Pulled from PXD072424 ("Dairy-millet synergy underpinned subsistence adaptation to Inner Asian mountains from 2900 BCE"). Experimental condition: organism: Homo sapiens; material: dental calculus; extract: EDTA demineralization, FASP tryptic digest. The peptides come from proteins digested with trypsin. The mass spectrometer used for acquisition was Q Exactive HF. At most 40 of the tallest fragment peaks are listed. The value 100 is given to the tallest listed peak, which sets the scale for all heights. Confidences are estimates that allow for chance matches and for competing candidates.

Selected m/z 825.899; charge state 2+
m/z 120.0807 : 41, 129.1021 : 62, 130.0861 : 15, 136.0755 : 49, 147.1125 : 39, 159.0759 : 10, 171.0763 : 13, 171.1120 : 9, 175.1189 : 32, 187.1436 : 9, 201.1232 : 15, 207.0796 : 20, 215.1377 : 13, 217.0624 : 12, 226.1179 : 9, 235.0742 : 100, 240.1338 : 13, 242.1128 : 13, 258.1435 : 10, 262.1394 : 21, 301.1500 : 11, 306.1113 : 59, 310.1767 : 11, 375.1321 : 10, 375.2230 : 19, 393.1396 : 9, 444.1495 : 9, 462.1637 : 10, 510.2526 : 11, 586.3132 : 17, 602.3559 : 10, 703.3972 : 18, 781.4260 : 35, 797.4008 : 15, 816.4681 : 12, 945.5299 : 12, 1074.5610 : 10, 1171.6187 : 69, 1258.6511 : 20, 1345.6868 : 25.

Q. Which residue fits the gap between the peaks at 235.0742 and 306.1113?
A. Between the peaks lies a gap of 71.0371, matching alanine (A), for which the residue mass is 71.0371.

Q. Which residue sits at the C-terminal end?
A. It is lysine (K).

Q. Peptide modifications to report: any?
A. Yes - oxidation on M1.

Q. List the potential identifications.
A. M(+15.99)SASSPEELTNIIDK
Assignment confidence: almost certain, 99%

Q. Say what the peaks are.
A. {"235.0742": "b2", "1171.6187": "y10", "129.1021": "y1-18", "306.1113": "b3", "147.1125": "y1", "1345.6868": "y12", "262.1394": "y2", "1258.6511": "y11", "207.0796": "a2", "375.2230": "y3", "703.3972": "y6", "586.3132": "y10^2+", "130.0861": "y1-17", "171.0763": "b2-64", "215.1377": "LT internal", "242.1128": "b3-64", "217.0624": "b2-18", "945.5299": "y8", "602.3559": "y5", "1074.5610": "y9", "462.1637": "b5-18", "375.1321": "b4-18", "159.0759": "SA internal", "393.1396": "b4", "187.1436": "LT-28 internal"}

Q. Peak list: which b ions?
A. b2, b3 and b4.

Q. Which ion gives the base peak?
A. m/z 235.0742 corresponds to b2, i.e. the first 2 residues (MS), charge 1+.

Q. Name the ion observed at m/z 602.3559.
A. m/z 602.3559 is due to y5, that is, the last 5 residues (NIIDK), charge 1+.

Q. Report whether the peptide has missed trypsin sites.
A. None were missed.